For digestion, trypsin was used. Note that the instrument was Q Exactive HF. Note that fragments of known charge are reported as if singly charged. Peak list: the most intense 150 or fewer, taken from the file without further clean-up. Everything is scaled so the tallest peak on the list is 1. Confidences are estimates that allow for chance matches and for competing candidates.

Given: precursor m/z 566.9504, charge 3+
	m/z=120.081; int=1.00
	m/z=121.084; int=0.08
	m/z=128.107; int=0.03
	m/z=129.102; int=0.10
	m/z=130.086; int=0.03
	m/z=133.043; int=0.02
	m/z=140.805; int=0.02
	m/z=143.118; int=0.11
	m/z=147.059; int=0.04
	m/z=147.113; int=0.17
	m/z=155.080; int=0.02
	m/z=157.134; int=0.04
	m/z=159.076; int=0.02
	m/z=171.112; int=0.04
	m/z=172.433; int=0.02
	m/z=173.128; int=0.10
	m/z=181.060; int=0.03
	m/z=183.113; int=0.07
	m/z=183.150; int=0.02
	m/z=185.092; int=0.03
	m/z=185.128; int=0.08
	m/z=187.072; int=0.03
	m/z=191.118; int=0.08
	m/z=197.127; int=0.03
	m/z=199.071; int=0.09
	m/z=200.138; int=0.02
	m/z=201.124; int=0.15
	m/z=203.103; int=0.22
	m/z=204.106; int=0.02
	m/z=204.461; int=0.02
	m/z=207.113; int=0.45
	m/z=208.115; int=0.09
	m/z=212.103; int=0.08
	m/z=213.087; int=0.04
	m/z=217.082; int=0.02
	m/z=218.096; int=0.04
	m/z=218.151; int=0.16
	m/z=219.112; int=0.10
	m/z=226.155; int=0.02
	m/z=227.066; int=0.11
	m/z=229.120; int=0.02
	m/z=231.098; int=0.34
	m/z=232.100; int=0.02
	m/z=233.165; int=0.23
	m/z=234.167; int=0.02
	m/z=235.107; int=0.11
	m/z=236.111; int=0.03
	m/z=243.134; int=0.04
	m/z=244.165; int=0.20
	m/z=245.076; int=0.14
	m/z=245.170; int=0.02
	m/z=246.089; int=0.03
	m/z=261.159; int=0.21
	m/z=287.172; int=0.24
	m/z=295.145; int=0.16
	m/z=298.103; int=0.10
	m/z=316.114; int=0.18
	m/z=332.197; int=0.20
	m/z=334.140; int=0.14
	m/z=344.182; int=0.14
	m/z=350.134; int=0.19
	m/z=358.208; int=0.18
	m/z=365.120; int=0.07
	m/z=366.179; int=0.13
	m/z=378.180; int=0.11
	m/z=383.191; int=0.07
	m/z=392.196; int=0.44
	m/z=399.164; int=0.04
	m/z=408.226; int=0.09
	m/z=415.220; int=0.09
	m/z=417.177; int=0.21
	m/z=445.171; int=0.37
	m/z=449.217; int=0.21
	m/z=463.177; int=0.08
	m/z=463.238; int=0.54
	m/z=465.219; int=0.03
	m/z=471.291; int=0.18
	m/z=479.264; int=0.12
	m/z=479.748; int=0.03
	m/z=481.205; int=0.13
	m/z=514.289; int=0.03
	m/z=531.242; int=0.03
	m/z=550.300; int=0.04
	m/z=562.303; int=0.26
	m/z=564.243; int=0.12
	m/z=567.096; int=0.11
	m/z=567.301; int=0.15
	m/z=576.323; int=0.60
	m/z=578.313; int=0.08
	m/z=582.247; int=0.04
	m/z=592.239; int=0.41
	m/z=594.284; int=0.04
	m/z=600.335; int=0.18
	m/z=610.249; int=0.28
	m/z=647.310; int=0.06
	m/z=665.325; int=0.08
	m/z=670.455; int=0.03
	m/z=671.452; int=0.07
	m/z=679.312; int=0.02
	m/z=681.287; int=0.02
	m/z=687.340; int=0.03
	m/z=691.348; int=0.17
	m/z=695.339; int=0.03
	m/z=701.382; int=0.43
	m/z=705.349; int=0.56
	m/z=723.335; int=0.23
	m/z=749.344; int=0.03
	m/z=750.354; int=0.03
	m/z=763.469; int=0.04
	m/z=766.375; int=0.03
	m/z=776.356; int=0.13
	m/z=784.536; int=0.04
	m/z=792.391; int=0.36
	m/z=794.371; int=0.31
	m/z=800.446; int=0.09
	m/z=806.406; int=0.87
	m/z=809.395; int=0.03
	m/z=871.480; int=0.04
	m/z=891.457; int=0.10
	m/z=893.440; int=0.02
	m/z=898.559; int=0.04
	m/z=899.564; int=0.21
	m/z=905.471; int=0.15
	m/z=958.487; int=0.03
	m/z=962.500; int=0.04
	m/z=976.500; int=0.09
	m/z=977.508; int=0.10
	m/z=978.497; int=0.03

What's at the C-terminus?
Lysine, written K.

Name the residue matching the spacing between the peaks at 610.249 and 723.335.
Taking the difference yields 113.086, in agreement with leucine or isoleucine (L/I), residue mass 113.084.

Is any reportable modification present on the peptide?
Yes. Modification list: propionamide on C13.

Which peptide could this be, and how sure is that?
#1 EDAFFLAVTELAC(pam)AK, strong, 90%

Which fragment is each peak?
120.08 immonium F, 806.41 y7, 576.32 y5, 705.35 y6, 463.24 y4, 392.20 y3, 592.24 b5-H2O, 445.17 b4-H2O, 231.10 internal TE, 794.37 b7, 610.25 b5, 233.17 internal FL-CO, 723.34 b6, 203.10 internal TE-CO, 261.16 internal FL, 332.20 internal FLA, 316.11 b3, 147.11 y1, 218.15 y2, 295.15 internal FF, 905.47 y8, 201.12 y2-NH3, 245.08 b2, 334.14 internal DAF, 344.18 y6-H2O^2+, 366.18 internal AFF, 481.21 internal DAFF, 776.36 b7-H2O, 479.26 internal AFFL, 143.12 internal AV-CO, 227.07 b2-H2O, 298.10 b3-H2O, 219.11 internal AF, 977.51 y9 M+1, 129.10 y1-H2O, 976.50 y9, 415.22 internal TELA, 408.23 internal FFL, 185.13 internal LA, 121.08 immonium F M+1, 463.18 b4, 191.12 internal AF-CO, 171.11 internal AV, 218.10 internal AC(pam)-CO, 157.13 internal LA-CO, 243.13 internal EL, 213.09 internal TE-H2O, 958.49 y9-H2O, 130.09 y1-NH3, 687.34 y6-H2O, 246.09 internal AC(pam), 766.38 a7, 479.75 y9-H2O^2+, 187.07 internal DA, 695.34 a6, 232.10 internal TE M+1, 234.17 internal FL-CO M+1, 200.14 y2-H2O, 204.11 internal TE-CO M+1, 159.08 internal DA-CO, 217.08 a2, 893.44 b8